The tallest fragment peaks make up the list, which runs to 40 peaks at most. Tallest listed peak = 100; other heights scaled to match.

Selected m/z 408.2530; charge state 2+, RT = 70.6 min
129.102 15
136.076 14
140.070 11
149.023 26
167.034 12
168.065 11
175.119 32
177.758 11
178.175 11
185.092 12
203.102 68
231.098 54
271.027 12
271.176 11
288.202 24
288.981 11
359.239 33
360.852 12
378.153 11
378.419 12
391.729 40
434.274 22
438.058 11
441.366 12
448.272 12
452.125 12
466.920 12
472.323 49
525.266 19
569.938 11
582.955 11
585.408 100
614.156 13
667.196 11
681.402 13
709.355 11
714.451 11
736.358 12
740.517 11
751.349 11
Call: TELLALR [high]; else TELIALR [very low]
Leucine and isoleucine cannot be told apart here.
PTMs: none
Elemental formula: C36H66N10O11
Mass error: +0.2 ppm
What each peak is (first sequence): 175.12 [y1] | 203.10 [a2] | 231.10 [b2] | 271.18 [y2-NH3] | 288.20 [y2] | 359.24 [y3] | 472.32 [y4] | 585.41 [y5] | 714.45 [y6]

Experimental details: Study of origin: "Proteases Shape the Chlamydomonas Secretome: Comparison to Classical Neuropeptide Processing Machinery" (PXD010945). Sample organism: Chlamydomonas reinhardtii. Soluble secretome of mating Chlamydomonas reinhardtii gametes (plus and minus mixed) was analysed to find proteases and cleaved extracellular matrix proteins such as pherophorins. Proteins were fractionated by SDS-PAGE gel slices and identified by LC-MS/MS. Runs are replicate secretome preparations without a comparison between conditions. Sample details: material: soluble secretome of mating gametes; extract: SDS-PAGE gel slice, tryptic digest. Proteolysis: trypsin. Acquisition was done on Orbitrap Fusion.